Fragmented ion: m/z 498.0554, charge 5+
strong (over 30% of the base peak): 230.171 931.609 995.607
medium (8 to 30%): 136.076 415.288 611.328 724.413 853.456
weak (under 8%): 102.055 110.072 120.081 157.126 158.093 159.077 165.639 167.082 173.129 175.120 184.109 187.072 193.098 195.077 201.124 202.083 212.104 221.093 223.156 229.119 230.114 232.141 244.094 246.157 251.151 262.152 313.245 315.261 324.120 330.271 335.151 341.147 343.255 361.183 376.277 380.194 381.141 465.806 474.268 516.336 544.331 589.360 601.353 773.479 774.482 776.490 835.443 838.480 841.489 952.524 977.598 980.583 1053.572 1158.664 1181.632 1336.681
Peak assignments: {"y1 +R": 175.120, "y2 +G": 232.141, "y3 +E": 361.183, "y4 +L": 474.268, "y5 +H": 611.328, "y6 +I": 724.413, "y7 +E": 853.456, "y8 +V": 952.524, "y9 +T": 1053.572, "y11 +GA": 1181.632, "b2 +K(+229.16)G": 415.288, "b3 +E": 544.331, "b4 +G": 601.353, "y1-NH3": 158.093, "y7-H2O": 835.443, "a1": 330.271, "a3": 516.336, "internal-GAT-H2O": 212.104, "internal-GAT": 230.114, "internal-GEG": 244.094, "internal-PNE": 341.147, "internal-EIH": 380.194, "imm E": 102.055, "imm H": 110.072, "imm Y": 136.076, "tag ion": 230.171}
Assignment: K(+229.16)GEGYSNPNEGATVEIHLEGR (prob. 90%); else (+229.16)-KGEGYSNPNEGATVEIHLEGR (prob. 10%)
The fragments leave the site open.
Modifications: a TMT 6/10/11-plex tag on K1 | Chemical formula: C103[13C]4H169N30[15N]O37 | Precursor error: +0.2 ppm | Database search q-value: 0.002 | From protein: Peptidyl-prolyl cis-trans isomerase FKBP5 (FKBP5, Q13451) | Neutral mass: 2485.241 Da

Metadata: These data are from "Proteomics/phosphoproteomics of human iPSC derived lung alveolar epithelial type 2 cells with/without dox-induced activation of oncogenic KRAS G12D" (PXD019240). Taxon: Homo sapiens. Protein cleavage by trypsin. Instrument used: Q Exactive HF-X. The software merged each recognised isotope cluster into one peak at charge 1.